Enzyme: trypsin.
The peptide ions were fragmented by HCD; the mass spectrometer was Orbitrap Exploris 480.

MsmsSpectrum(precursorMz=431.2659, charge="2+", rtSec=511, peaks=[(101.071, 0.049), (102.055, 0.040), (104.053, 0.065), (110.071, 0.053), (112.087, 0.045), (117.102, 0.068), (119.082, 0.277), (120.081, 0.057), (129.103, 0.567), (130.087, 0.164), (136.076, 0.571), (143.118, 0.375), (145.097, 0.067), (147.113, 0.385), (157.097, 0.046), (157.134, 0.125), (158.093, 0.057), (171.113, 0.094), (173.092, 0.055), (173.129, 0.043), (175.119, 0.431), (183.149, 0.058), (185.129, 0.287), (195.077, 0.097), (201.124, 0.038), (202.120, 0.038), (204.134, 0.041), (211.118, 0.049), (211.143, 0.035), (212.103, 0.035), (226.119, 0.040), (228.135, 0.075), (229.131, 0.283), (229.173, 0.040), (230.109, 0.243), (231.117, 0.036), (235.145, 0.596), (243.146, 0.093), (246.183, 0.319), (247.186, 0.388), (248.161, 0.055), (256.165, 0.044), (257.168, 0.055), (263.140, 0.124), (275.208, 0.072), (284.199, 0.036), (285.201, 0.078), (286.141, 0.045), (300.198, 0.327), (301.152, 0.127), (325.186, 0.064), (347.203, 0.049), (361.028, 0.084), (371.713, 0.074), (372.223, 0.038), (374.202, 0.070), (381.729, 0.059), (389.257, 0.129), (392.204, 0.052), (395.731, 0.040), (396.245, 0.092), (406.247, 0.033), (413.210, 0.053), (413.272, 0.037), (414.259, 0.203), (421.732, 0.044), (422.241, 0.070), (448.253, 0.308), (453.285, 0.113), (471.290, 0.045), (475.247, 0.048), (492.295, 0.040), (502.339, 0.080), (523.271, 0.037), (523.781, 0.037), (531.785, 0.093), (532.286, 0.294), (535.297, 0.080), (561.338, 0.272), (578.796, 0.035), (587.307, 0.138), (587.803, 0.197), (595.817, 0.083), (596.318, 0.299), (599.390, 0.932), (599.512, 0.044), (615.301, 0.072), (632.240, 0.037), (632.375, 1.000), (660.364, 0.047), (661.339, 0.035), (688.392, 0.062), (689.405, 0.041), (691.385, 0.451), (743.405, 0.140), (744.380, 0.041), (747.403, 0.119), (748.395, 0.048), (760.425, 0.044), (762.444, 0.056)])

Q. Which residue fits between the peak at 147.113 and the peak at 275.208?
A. Difference 128.095, in line with lysine (K) (residue mass 128.095).

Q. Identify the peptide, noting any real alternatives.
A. VYPINKK, 0.99

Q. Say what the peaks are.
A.
m/z 129.103: y1-H2O
m/z 130.087: y1-NH3
m/z 136.076: imm. Y
m/z 147.113: y1
m/z 235.145: a2
m/z 263.140: b2
m/z 275.208: y2
m/z 300.198: y5^2
m/z 325.186: int. PIN
m/z 372.223: y3-NH3
m/z 381.729: y6^2
m/z 389.257: y3
m/z 453.285: int. PINK
m/z 502.339: y4
m/z 587.307: b5
m/z 599.390: y5
m/z 762.444: y6
Probable co-eluting peptide: TQAITTAR [z=2] - y1 175.119, b3 301.152, y3 347.203, y4 448.253, y5 561.338, y6 632.375